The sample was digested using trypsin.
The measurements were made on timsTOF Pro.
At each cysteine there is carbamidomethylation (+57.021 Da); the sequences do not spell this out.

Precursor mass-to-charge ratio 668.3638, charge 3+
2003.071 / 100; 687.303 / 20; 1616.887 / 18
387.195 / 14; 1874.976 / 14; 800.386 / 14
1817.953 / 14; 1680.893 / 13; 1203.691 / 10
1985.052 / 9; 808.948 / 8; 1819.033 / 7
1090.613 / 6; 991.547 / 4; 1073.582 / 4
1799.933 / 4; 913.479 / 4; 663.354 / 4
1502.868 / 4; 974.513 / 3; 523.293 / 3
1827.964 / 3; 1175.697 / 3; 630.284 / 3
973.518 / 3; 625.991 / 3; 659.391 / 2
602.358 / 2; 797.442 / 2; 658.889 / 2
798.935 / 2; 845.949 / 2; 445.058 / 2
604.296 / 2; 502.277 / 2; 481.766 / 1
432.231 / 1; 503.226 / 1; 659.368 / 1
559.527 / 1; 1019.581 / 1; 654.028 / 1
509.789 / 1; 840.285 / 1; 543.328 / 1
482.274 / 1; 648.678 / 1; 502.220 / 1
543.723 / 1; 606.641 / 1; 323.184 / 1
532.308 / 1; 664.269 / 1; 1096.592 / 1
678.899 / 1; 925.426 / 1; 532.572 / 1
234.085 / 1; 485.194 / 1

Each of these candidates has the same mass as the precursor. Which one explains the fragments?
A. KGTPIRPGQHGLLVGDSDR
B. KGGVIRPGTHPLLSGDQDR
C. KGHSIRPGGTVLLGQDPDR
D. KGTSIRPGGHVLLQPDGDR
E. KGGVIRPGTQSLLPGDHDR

C.

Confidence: 99%
Labelled peaks: {"387.20": "y3", "502.22": "y4", "630.28": "y5", "687.30": "y6", "800.39": "y7", "913.48": "y8", "797.44": "y15 2+", "1680.89": "y16", "1817.95": "y17", "1874.98": "y18", "323.18": "b3", "523.29": "b5", "991.55": "b10", "1090.61": "b11", "1203.69": "b12", "602.36": "b12 2+", "658.89": "b13 2+", "1616.89": "b16", "808.95": "b16 2+", "485.19": "y4-NH3", "1799.93": "y17-H2O", "973.52": "b10-H2O", "974.51": "b10-NH3", "1073.58": "b11-NH3", "678.90": "b14-NH3 2+", "1175.70": "a12", "2003.07": "precursor", "659.39": "b13 2+ M+1"}